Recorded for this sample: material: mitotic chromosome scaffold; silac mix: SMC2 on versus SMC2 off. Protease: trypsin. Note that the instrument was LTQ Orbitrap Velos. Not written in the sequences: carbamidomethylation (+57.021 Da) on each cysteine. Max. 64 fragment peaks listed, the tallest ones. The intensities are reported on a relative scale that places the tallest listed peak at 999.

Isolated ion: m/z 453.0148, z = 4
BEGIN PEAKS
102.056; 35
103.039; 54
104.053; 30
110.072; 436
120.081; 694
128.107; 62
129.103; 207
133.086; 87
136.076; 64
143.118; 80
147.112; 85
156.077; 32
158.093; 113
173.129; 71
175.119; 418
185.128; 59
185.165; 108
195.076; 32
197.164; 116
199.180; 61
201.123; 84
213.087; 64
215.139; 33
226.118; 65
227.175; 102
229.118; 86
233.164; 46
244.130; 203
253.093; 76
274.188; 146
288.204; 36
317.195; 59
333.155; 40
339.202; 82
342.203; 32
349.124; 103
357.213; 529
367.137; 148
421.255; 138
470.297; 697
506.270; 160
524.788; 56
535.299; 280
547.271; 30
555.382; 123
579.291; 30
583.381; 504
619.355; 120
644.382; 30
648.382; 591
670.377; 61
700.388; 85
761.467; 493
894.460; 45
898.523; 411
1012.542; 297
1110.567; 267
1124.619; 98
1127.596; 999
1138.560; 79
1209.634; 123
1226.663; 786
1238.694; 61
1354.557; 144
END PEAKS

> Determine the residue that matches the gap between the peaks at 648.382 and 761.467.
The gap amounts to 113.085; the matching residue is leucine or isoleucine (L/I) at residue mass 113.084.

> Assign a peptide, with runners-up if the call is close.
KDLLLVNDHLLNFVR
Certainty: firm
Other candidates: none

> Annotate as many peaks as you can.
110.072 Imm-H, 120.081 Imm-F, 158.093 y_1-NH3, 175.119 y_1, 199.180 internal LL-CO, 201.123 internal DL-CO, 226.118 b_2-H2O, 227.175 internal LL, 229.118 internal DL, 244.130 b_2, 253.093 internal DH, 274.188 y_2, 339.202 b_3-H2O, 342.203 internal DLL, 357.213 b_3, 367.137 internal NDH, 421.255 y_3, 470.297 b_4, 524.788 b_9^2, 535.299 y_4, 555.382 a_5, 583.381 b_5, 648.382 y_5, 670.377 y_11^2, 761.467 y_6, 898.523 y_7, 1110.567 y_9-NH3, 1127.596 y_9, 1209.634 y_10-NH3, 1226.663 y_10

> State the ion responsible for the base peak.
It is y_9 at m/z 1127.596: the last 9 residues (NDHLLNFVR), charge 1+.

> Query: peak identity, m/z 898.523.
The m/z 898.523 peak is y_7, meaning the last 7 residues (HLLNFVR), charge 1+.

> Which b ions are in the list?
b2, b3, b4, b5 and b9.